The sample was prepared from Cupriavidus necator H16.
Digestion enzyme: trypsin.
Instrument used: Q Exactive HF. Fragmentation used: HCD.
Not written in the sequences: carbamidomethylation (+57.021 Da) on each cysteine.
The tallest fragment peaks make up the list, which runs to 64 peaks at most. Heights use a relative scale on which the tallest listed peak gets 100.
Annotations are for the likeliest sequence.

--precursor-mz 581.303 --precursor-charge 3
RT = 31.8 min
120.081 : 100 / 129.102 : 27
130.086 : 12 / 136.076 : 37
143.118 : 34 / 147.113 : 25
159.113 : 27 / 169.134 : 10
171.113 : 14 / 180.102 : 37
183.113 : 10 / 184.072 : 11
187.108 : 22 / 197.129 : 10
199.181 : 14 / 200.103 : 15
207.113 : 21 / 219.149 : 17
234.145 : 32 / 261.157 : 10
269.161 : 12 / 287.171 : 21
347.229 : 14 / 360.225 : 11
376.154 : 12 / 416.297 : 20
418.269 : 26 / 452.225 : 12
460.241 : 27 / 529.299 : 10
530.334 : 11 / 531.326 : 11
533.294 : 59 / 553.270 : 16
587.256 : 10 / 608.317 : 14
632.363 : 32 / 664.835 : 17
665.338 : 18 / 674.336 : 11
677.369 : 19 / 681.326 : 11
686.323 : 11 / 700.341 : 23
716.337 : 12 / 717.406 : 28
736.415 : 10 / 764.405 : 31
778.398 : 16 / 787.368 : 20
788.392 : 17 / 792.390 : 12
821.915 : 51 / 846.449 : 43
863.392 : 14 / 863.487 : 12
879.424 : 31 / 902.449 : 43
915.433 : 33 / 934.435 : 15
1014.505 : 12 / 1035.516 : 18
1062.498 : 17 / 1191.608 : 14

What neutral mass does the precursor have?
1740.887 Da, calculated as (m/z − 1.00728) × 3.

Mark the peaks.
147.113 is y1 +K, 234.145 is y2 +S, 347.229 is y3 +L, 418.269 is y4 +A, 533.294 is y5 +N[Deamidated], 632.363 is y6 +V, 792.390 is y7 +C, 879.424 is y8 +S, 1035.516 is y10 +GV, 1191.608 is y12 +GV, 664.835 is y13++ +H, 778.398 is y16++ +GGL, 821.915 is y17++ +S, 187.108 is b2 +VS, 608.317 is b7, 764.405 is b9 +VG, 129.102 is y1-H2O, 130.086 is y1-NH3, 159.113 is a2, 736.415 is a9, 665.338 is y13++ isotope

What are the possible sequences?
VSGGLHGVGVSCVN[Deamidated]ALSK
Estimated confidence: 0.99